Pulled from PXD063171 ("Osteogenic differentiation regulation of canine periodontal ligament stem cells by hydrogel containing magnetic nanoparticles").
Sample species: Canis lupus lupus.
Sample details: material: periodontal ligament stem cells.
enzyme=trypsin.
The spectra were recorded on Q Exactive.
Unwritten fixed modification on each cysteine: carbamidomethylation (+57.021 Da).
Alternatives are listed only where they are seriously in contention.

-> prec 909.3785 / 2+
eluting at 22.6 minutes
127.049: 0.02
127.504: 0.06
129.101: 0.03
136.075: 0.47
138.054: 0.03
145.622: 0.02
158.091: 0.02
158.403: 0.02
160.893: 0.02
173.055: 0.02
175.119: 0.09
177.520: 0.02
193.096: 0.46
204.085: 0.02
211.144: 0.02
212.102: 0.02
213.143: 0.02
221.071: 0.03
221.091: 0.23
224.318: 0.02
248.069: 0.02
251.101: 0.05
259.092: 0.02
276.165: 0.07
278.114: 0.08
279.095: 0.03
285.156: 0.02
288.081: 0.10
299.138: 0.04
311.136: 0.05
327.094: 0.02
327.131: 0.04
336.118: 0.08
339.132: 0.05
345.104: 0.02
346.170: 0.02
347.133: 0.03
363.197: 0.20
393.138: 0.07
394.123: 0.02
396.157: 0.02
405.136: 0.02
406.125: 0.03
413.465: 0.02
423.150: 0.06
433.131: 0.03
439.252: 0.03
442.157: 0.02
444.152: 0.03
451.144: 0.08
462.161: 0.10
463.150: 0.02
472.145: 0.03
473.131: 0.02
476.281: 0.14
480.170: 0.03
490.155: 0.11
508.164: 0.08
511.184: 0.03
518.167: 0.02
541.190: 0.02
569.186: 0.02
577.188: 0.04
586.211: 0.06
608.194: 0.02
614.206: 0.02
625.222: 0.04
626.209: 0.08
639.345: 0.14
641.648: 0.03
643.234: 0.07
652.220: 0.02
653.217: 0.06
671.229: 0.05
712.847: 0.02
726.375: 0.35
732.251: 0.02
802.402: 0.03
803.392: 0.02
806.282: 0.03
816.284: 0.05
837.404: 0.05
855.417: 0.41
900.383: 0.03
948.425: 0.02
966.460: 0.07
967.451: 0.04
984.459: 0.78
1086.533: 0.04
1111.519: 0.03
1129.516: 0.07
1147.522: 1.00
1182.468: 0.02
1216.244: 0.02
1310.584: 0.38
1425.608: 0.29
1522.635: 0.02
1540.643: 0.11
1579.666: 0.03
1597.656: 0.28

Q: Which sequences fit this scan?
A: GYGDDYYEESYLSTR 99%

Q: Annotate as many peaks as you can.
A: y1 at 175.119 | y2 at 276.165 | y3 at 363.197 | y4 at 476.281 | y5 at 639.345 | y6 at 726.375 | y7 at 855.417 | y8 at 984.459 | y9 at 1147.522 | y10 at 1310.584 | y11 at 1425.608 | y12 at 1540.643 | y13 at 1597.656 | b2 at 221.091 | b3 at 278.114 | b4 at 393.138 | b5 at 508.164 | b6 at 671.229 | y1-NH3 at 158.091 | y3-NH3 at 346.170 | y7-H2O at 837.404 | y9-H2O at 1129.516 | y12-H2O at 1522.635 | b5-H2O at 490.155 | b6-H2O at 653.217 | b7-H2O at 816.284 | a2 at 193.096 | a5 at 480.170 | a6 at 643.234 | GD internal at 173.055 | SY internal at 251.101 | EE internal at 259.092 | DY internal at 279.095 | GDD internal at 288.081 | YY-CO internal at 299.138 | YY internal at 327.131 | YGD internal at 336.118 | DDY internal at 394.123 | DYY internal at 442.157 | YGDD internal at 451.144 | immonium Y at 136.075

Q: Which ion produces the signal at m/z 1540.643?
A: mz=1540.643; ion=y12; description=the last 12 residues (DDYYEESYLSTR), charge 1+

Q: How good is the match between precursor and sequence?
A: Theory gives m/z 909.3787; the error is then -0.2 ppm.

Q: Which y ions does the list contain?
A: y1, y2, y3, y4, y5, y6, y7, y8, y9, y10, y11, y12 and y13.

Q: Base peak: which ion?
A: The identity of the m/z 1147.522 peak is y9: the last 9 residues (YEESYLSTR), charge 1+.